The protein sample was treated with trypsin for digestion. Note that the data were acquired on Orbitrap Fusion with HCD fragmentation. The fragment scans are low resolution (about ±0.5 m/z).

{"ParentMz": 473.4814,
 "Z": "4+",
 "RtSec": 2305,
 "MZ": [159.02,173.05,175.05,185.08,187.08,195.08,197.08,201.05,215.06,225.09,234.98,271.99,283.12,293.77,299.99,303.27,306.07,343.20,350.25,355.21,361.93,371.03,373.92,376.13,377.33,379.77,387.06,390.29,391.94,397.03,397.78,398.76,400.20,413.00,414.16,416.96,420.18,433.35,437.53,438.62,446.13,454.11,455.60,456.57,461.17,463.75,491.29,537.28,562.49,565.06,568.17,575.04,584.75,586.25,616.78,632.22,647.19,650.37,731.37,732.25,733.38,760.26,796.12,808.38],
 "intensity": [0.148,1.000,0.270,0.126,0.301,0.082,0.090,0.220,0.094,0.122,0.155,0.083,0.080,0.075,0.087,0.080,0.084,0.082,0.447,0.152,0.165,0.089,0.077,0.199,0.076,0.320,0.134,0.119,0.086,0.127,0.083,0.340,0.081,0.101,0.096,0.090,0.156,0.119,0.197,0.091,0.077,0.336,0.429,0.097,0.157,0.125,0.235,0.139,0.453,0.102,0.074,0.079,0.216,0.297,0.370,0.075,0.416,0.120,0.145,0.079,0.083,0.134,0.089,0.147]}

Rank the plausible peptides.
TASLIGVHGSGDPHADNSR
Confidence: very high, 99%

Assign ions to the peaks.
* 173.05 = b2
* 175.05 = y1
* 187.08 = b4²⁺
* 350.25 = y6²⁺
* 376.13 = y3
* 390.29 = b8²⁺
* 398.76 = y7²⁺

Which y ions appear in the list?
y1, y3, y6 and y7.